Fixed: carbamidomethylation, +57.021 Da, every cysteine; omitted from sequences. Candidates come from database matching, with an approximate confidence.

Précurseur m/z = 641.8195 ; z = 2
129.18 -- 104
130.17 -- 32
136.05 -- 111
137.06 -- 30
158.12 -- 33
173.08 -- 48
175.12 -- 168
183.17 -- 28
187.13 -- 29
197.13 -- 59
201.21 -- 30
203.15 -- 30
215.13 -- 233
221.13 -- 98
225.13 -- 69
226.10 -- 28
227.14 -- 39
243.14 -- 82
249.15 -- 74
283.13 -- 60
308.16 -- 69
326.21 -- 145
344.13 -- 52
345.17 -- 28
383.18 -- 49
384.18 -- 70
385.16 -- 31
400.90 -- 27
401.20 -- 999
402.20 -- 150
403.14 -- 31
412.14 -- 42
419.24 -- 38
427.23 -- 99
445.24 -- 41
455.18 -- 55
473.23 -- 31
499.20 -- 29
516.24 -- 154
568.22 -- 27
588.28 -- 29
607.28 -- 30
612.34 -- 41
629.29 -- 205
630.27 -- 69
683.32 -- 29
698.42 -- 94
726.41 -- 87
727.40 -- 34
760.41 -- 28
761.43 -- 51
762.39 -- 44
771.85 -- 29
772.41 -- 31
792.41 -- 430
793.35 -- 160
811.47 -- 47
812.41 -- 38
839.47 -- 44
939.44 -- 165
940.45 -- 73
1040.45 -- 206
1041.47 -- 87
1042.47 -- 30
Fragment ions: y1+ (175.12), y3+ (401.20), y4+ (516.24), y5+ (629.29), y6+ (792.41), y7+ (939.44), y8+ (1040.45), b2+ (243.14), b3+ (344.13), y1-NH3+ (158.12), y3-H2O+ (383.18), y3-NH3+ (384.18), y4-NH3+ (499.20), y5-NH3+ (612.34), b2-H2O+ (225.13), b3-H2O+ (326.21), b4-H2O+ (473.23), a2+ (215.13), imm(Y) (136.05), y3+ iso1 (402.20), y5+ iso1 (630.27), y6+ iso1 (793.35), y7+ iso1 (940.45), y8+ iso1 (1041.47)
Best match: ELTFYLDPER
Estimated probability: 0.99
Elemental formula: C59H87N13O19
Precursor mass error: +0.3 ppm
Explained intensity: 68%
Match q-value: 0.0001
Source protein: DUF1838 domain-containing protein (Tery_1992, Q113T1)
Protein's organism: Trichodesmium erythraeum
Residues whose order the peaks leave open: E1-L2, P8-E9

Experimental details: Organism of origin: Trichodesmium erythraeum IMS101. Sample conditions: strain: IMS101. The peptides result from digestion with trypsin. Mass spectrometer: Orbitrap Fusion. MS2 resolution: low (0.5 m/z tolerance).